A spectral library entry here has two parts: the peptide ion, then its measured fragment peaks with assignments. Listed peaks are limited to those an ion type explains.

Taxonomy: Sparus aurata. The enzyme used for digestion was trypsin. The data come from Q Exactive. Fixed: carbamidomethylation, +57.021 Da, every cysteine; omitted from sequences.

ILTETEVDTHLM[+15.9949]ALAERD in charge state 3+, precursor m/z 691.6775
ion 199.179: 999 a2
ion 227.174: 417 b2
ion 310.210: 104 b3-H2O
ion 328.221: 89 b3
ion 490.222: 245 y4
ion 586.784: 163 y10++
ion 603.306: 101 y5
ion 644.299: 106 y11++
ion 674.341: 266 y6
ion 693.832: 85 y12++
ion 694.332: 134 y12++ M+1
ion 757.379: 167 y7-CH4SO
ion 808.876: 226 y14++
ion 821.378: 138 y7
ion 870.461: 100 y8-CH4SO
ion 873.402: 101 y15++
ion 891.922: 156 y16-CH4SO++
ion 923.922: 224 y16++
ion 934.460: 160 y8
ion 980.458: 99 y17++
ion 1108.564: 82 y10-CH4SO
ion 1223.594: 88 y11-CH4SO
ion 1287.597: 98 y11
How sure: 99%

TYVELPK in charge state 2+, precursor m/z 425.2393
ion 70.066: 225 imm. P
ion 72.081: 138 imm. V
ion 74.060: 252 a1
ion 84.045: 94 imm. E-H2O
ion 84.081: 80 imm. K-NH3
ion 86.097: 214 imm. L/I
ion 101.107: 21 imm. K
ion 102.055: 24 imm. E
ion 129.102: 112 y1-H2O
ion 130.086: 40 y1-NH3
ion 136.075: 228 imm. Y
ion 147.112: 118 y1
ion 183.148: 11 internal LP-CO
ion 201.122: 78 internal VE-CO
ion 211.143: 15 internal LP
ion 215.138: 19 internal EL-CO
ion 226.154: 91 y2-H2O
ion 229.117: 121 internal VE
ion 235.143: 55 internal YV-CO
ion 237.122: 999 a2
ion 243.133: 12 internal EL
ion 244.165: 691 y2
ion 247.107: 15 b2-H2O
ion 263.138: 30 internal YV
ion 265.117: 126 b2
ion 342.201: 22 internal VEL
ion 357.248: 114 y3
ion 364.186: 10 b3
ion 374.713: 11 y6++
ion 392.180: 40 internal YVE
ion 468.280: 24 y4-H2O
ion 486.291: 69 y4
ion 585.358: 235 y5
ion 748.420: 34 y6
How sure: 99%

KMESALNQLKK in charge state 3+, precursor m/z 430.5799
ion 101.071: 117 imm. Q
ion 101.107: 53 a1
ion 102.055: 97 imm. E
ion 104.053: 155 imm. M
ion 129.102: 999 y1-H2O
ion 130.086: 142 y1-NH3
ion 147.112: 211 y1
ion 275.206: 58 y2
ion 371.170: 37 b3-H2O
ion 388.289: 48 y3
ion 529.241: 43 b5-H2O
ion 547.251: 124 b5
ion 613.364: 47 y5-NH3
ion 630.390: 109 y5
How sure: 99%

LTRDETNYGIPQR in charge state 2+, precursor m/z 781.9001
ion 112.086: 146 imm. R-NH3
ion 136.075: 244 imm. Y
ion 175.118: 954 y1
ion 187.143: 152 a2
ion 215.137: 128 b2
ion 226.117: 348 internal PQ
ion 286.150: 117 y2-NH3
ion 371.237: 168 b3
ion 383.201: 879 y3-NH3
ion 400.228: 999 y3
ion 486.262: 332 b4
ion 570.331: 316 y5
ion 615.306: 147 b5
ion 725.354: 113 y12++
ion 733.391: 207 y6
ion 772.889: 527 precursor-H2O++
ion 773.387: 560 precursor-NH3++
ion 830.395: 152 b7
ion 847.435: 180 y7
ion 948.484: 250 y8
ion 1050.477: 280 b9
ion 1077.526: 324 y9
ion 1135.567: 541 a10
ion 1163.561: 774 b10
ion 1192.542: 324 y10
ion 1331.629: 108 y11-NH3
ion 1388.669: 223 b12
How sure: 99%